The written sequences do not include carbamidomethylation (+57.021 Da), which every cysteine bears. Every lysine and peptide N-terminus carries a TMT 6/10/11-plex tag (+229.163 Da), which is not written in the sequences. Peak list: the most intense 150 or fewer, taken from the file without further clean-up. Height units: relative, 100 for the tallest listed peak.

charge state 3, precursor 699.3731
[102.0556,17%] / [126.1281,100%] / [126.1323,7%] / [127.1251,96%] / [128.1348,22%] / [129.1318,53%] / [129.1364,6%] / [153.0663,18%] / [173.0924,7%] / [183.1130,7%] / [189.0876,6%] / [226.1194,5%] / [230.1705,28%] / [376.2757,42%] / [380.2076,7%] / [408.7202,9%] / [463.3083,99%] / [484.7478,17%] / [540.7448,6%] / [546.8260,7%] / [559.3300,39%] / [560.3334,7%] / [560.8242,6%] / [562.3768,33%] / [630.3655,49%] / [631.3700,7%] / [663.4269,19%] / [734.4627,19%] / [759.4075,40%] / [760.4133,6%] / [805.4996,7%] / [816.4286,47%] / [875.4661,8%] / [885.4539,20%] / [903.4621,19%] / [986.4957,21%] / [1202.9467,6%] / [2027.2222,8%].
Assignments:
102.06: E immonium
126.13: reporter ion
126.13: reporter ion
127.13: reporter ion
128.13: reporter ion
129.13: reporter ion
129.14: reporter ion
173.09: internal TA
189.09: internal ST
230.17: intact tag
376.28: y1
463.31: y2
559.33: b3
560.33: b3 isotope
562.38: y3
630.37: b4
631.37: b4 isotope
663.43: y4
734.46: y5
759.41: b5
760.41: b5 isotope
805.50: y6
816.43: b6
875.47: a7
885.45: b7-H2O
903.46: b7
986.50: b8-H2O
Proposed peptide: SLEAEGSTAESAATVSK
ID confidence: very high, 99%
Runners-up: -
Modified residues: only the fixed ones
Elemental formula: C82[13C]8H152N20[15N]2O34
Calculated mass: 2095.1050 Da
Bonds covered: 11 of 16
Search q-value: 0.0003
Species: Danio rerio
Precursor neutral mass: 2095.097 Da
Peptide ends: one end was not made by the enzyme
Order not fixed by the main ion series: S1-E3, T8-S11

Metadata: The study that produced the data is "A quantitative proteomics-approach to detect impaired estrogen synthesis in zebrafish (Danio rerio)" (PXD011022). Biological source: Danio rerio. Zebrafish were exposed for 21 days to the aromatase inhibitor fadrozole at 0, 0.1, 1 and 10 µg/L in a fish short-term reproduction assay to link aromatase inhibition with reproductive effects. Liver and gonad proteomes of each sex were quantified by TMT-6plex, with the dose groups and replicates pooled into one multiplexed run per tissue. Conditions of this sample: material: liver; time: 21 days exposure. The digestion used trypsin. Note that the instrument was Q Exactive.